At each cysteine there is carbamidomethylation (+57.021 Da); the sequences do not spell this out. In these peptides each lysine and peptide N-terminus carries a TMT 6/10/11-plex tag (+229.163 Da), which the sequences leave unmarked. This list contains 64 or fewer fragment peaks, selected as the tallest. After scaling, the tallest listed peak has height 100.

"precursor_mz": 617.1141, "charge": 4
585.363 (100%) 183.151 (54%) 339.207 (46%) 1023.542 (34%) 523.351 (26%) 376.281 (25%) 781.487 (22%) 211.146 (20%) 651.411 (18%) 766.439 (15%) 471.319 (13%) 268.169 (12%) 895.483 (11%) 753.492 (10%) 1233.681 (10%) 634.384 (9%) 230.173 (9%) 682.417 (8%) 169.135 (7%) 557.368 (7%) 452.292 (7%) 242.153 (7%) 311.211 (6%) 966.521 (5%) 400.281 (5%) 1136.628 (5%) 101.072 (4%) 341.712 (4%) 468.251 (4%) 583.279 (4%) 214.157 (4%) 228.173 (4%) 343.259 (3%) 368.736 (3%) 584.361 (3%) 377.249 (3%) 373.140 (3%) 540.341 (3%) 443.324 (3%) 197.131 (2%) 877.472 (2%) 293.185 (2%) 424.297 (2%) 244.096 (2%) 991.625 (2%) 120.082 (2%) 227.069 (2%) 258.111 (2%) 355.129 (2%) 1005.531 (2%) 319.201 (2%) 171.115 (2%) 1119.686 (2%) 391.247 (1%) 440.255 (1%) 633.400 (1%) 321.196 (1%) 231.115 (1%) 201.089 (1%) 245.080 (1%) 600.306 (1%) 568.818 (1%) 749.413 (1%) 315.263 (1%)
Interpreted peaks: y1 +K 376.28 | y2 +F 523.35 | y3 +Q 651.41 | y4 +D 766.44 | y5 +E 895.48 | y6 +A 966.52 | y7 +G 1023.54 | y8 +I 1136.63 | y8²⁺ 568.82 | y9 +P 1233.68 | b1 +L 343.26 | b2 +G 400.28 | b3 +A 471.32 | b4 +N 585.36 | b5 +P 682.42 | b6 +V 781.49 | b8 +PI 991.63 | b9 +Q 1119.69 | y3-H2O 633.40 | y3-NH3 634.38 | y4-NH3 749.41 | y5-H2O 877.47 | y7-H2O 1005.53 | a1 315.26 | a3 443.32 | a4 557.37 | a6 753.49 | int PV-CO 169.14 | int IG 171.12 | int PI-CO 183.15 | int PV 197.13 | int AE 201.09 | int PI 211.15 | int IQ-CO 214.16 | int ED-H2O 227.07 | int IQ 242.15 | int DQ 244.10 | int ED 245.08 | int GAE 258.11 | int PIG 268.17 | int PIQ 339.21 | int EDQ-H2O 355.13 | int EDQ 373.14 | int PIQI 452.29 | int PIGAE 468.25 | int PIGAED 583.28 | imm(Q) 101.07 | imm(F) 120.08 | cleaved tag 230.17
Peptide call: LGANPVPIQIPIGAEDQFK
Estimated probability: 99%
Molecular formula: C108[13C]8H187N25[15N]2O31
Calculated mass: 2464.4095 Da
Error: +7.2 ppm
Intensity explained: 93%
Bonds covered: 17 of 18
Order not shown by the fragments: P7-I8

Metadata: Origin (species): Desulfitobacterium hafniense DCB-2. Sample conditions: strain: DCB-2; material: cells; extract: OFF-Gel peptide fraction; fraction: 02. For digestion, trypsin was used. Precursors were fragmented using HCD; instrument: Orbitrap Fusion Lumos.